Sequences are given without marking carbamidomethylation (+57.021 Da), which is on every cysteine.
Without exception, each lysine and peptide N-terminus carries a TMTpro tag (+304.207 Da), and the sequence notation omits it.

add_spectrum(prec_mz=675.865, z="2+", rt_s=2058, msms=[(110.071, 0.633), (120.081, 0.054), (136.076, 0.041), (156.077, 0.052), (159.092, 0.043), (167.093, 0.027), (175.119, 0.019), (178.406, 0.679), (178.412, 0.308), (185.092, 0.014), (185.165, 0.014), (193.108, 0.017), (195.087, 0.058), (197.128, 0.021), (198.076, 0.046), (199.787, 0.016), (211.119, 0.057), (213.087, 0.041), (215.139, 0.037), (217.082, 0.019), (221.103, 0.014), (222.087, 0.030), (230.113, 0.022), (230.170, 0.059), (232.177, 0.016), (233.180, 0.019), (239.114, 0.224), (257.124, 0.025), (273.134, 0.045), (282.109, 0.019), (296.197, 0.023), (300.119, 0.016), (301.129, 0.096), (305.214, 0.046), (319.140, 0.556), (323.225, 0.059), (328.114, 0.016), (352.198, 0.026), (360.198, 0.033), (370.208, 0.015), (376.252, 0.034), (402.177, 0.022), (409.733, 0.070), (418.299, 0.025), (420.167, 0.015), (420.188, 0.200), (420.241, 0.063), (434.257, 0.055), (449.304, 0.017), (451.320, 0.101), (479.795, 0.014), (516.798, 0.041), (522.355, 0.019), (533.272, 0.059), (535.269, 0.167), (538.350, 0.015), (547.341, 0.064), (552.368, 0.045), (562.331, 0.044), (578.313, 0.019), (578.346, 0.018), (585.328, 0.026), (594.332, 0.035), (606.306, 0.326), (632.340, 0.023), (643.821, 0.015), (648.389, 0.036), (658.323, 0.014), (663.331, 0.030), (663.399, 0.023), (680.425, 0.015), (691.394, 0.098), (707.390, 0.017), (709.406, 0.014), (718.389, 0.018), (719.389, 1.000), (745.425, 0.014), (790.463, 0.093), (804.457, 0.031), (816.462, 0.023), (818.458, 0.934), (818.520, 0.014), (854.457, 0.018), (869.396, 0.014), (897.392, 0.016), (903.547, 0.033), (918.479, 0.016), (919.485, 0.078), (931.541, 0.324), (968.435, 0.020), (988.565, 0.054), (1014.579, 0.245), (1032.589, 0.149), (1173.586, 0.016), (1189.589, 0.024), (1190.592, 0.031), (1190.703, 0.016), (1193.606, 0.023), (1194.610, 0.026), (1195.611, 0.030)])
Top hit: DDALVITHY
Probability: 99%
Alternatives: n/a
Elemental formula: C55[13C]7H96N12[15N]2O19
Calculated monoisotopic mass: 1349.7152 Da
Cleavages seen: 8 of 8
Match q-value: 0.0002
Protein match: Zinc finger protein ZPR1 (ZPR1, O75312)
Taxon: Homo sapiens
Precursor neutral mass: 1349.715 Da
Specificity: one end was not made by the enzyme
Residues whose order the peaks leave open: none
Fragment matches: 110.071 imm. H; 136.076 imm. Y; 197.128 int IT-18; 211.119 int TH-28; 215.139 int IT; 221.103 int TH-18; 239.114 int TH; 301.129 y2-18; 305.214 cleaved tag; 319.140 y2; 352.198 int ITH; 402.177 y3-18; 420.188 y3; 420.241 b1; 533.272 y4; 535.269 b2; 578.313 a3; 585.328 b8^2; 606.306 b3; 632.340 y5; 691.394 a4; 719.389 b4; 745.425 y6; 790.463 a5; 816.462 y7; 818.458 b5; 903.547 a6; 931.541 b6; 1014.579 b7-18; 1032.589 b7

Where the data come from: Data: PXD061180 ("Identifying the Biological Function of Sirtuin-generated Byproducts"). The sample comes from Homo sapiens. Sample conditions: strain: HCT116; material: cell lysate; extract: soluble fraction after 48-58 °C heat gradient; multiplexed treatments: water control, O-acetyl-ADP-ribose, ADP-ribose, nicotinamide, NAD, AMP (1 mM each). Peptides were produced with trypsin as the protease. Measured on Orbitrap Fusion Lumos (HCD).